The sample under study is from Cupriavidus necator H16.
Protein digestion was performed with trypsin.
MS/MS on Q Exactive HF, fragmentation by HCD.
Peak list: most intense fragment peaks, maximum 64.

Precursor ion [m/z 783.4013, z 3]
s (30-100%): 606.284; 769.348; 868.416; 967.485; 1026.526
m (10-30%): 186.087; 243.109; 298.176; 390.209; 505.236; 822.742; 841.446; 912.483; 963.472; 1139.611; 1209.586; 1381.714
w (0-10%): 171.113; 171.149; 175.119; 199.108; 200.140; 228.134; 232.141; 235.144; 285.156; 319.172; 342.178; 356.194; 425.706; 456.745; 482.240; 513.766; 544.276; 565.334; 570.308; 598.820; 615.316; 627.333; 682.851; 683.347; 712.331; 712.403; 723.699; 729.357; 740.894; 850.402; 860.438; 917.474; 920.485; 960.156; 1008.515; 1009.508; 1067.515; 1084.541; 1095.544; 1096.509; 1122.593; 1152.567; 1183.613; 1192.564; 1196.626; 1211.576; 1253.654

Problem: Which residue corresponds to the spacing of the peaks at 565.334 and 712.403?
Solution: It works out to 147.069, which fits phenylalanine (F) (residue mass 147.068).

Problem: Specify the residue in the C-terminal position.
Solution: That is arginine (R).

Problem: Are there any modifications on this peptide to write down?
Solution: No reportable modification.

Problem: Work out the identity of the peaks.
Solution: 175.119: y1 +R; 232.141: y2 +G; 319.172: y3 +S; 390.209: y4 +A; 505.236: y5 +D; 606.284: y6 +T; 769.348: y7 +Y; 868.416: y8 +V; 967.485: y9 +V; 1095.544: y10 +Q; 1152.567: y11 +G; 1209.586: y12 +G; 199.108: b2 +TP; 298.176: b3 +V; 565.334: b6 +PGL; 712.403: b7 +F; 841.446: b8 +E; 912.483: b9 +A; 1026.526: b10 +N; 1139.611: b11 +I; 1196.626: b12 +G; 1253.654: b13 +G; 1381.714: b14 +Q; 850.402: y8-H2O; 425.706: y8-H2O++; 1192.564: y12-NH3; 1008.515: b10-H2O; 1009.508: b10-NH3; 1122.593: b11-NH3; 171.113: a2; 186.087: internal-AN; 200.140: internal-NI-CO; 228.134: internal-NI; 243.109: internal-GGQ; 285.156: internal-NIG; 342.178: internal-NIGG; 356.194: internal-ANIG; 544.276: internal-PGLFE; 615.316: internal-PGLFEA

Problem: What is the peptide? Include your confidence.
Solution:
1) TPVPGLFEANIGGQVVYTDASGR	85%
2) PTVPGLFEANIGGQVVYTDASGR	10%

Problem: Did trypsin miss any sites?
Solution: Missed sites: 0.

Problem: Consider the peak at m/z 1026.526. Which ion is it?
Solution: The peak at m/z 1026.526 is b10: the first 10 residues (TPVPGLFEAN), charge 1+.

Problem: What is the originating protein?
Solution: Thiol:disulfide interchange protein (H16_A3331, Q0K6H1), residues 62 to 84.

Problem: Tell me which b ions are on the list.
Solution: b2, b3, b6, b7, b8, b9, b10, b11, b12, b13 and b14.